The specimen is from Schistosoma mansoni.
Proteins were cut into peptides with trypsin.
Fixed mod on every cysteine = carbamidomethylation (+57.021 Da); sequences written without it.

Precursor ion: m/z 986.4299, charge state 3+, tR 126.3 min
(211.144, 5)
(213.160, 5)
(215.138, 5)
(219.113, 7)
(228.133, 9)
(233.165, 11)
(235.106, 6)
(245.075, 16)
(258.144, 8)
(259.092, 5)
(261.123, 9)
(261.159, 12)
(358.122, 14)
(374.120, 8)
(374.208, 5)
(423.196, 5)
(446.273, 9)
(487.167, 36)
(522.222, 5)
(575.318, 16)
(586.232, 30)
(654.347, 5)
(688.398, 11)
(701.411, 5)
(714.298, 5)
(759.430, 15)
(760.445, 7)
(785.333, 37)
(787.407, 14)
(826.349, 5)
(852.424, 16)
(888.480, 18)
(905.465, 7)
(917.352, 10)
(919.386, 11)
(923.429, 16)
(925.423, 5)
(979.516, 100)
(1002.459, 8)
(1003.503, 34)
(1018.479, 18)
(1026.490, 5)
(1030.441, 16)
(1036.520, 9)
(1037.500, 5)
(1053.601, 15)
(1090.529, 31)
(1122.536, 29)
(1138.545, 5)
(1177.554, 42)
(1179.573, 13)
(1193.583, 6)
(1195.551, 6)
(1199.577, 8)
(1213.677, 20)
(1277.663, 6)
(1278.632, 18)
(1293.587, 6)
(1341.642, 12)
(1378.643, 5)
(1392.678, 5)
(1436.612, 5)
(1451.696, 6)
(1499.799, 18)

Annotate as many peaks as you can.
y4 at 446.27 | y5 at 575.32 | y6 at 688.40 | y7 at 759.43 | y8 at 888.48 | y9 at 1003.50 | y10 at 1090.53 | y11 at 1177.55 | y12 at 1278.63 | y13 at 1392.68 | b2 at 219.11 | b8 at 917.35 | b9 at 1030.44 | b13 at 1436.61

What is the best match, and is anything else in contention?
FAMNSDHNIFSGDENTSSDEALETAVR (prob. 99%)

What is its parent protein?
MICOS complex subunit MIC60 (A0A3Q0KGG3), residues 671 to 697.